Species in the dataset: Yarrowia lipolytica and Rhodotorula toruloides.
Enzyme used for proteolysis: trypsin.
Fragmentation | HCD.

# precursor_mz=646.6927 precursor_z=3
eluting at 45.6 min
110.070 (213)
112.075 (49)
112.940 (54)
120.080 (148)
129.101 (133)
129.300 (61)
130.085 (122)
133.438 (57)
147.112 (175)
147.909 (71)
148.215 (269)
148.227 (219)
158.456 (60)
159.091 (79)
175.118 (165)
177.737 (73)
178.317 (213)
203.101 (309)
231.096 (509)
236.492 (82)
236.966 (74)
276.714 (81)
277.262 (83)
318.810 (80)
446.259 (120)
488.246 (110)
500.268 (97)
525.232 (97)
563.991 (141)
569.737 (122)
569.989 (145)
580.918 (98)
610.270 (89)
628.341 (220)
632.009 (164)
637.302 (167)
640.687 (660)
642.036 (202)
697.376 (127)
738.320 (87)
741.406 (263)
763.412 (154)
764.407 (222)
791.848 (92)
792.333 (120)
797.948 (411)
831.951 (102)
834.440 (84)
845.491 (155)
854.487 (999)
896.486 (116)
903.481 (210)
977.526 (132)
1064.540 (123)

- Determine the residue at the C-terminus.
  That is lysine (K).

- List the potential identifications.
  TEIIIRATHTQEVLGEK
Assignment confidence: 0.99

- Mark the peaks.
  110.070 is immonium H | 129.101 is y1-H2O | 130.085 is y1-NH3 | 147.112 is y1 | 203.101 is a2 | 231.096 is b2 | 446.259 is y4 | 640.687 is precursor-H2O(3+) | 697.376 is b12(2+) | 741.406 is y13(2+) | 797.948 is y14(2+) | 831.951 is b15(2+) | 845.491 is y15-H2O(2+) | 854.487 is y15(2+) | 896.486 is b16(2+) | 903.481 is y8

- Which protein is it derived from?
  40S ribosomal protein S3 (Rt10032_c19g6211, A0A511KRP3, Rhodotorula toruloides), residues 48 to 64 (shared; other genes: 3).

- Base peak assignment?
  m/z 854.487 is assigned as y15(2+), that is, the last 15 residues (IIIRATHTQEVLGEK), charge 2+.